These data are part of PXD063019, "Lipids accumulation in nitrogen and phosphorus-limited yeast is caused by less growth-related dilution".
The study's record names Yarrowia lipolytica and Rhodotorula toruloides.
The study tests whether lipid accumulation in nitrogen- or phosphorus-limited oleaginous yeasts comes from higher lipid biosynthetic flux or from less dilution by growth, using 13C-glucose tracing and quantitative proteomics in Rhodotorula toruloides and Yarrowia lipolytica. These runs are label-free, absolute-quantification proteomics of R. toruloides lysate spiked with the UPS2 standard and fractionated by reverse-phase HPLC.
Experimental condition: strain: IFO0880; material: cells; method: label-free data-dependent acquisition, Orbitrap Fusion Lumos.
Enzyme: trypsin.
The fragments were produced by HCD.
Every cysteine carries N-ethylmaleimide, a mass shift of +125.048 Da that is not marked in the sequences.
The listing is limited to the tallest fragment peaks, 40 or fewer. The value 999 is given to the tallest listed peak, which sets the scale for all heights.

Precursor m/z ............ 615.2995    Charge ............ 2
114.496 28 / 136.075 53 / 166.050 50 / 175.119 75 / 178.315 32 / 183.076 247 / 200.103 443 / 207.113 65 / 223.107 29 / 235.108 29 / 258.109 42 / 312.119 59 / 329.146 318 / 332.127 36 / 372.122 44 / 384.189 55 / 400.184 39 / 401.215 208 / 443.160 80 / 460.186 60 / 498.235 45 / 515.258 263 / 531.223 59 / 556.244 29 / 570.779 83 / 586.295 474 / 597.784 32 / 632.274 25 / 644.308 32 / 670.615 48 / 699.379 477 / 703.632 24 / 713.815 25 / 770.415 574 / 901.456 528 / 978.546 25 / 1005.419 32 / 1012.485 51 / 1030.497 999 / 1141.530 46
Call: AQEMALANPER
How sure: 99%
Other candidates: n/a
PTMs: none | Elemental formula: C50H84N16O18S | Theoretical neutral mass: 1228.5870 Da | Error: -2.1 ppm | Backbone bonds with an ion: 8 of 10 | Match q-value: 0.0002 | Measured neutral mass: 1228.584 Da | Residues the ladder does not order: A1-Q2, P9-E10
What each peak is:
1030.50 y9
770.42 y7
901.46 y8
699.38 y6
586.30 y5
200.10 b2
329.15 b3
515.26 y4
183.08 b2-NH3
401.22 y3
570.78 y10-H2O++
443.16 b4-NH3
175.12 y1
460.19 b4
312.12 b3-NH3
531.22 b5
384.19 y3-NH3
1012.49 y9-H2O
1141.53 y10-NH3
498.24 y4-NH3
258.11 QE internal
332.13 EMA internal
644.31 b6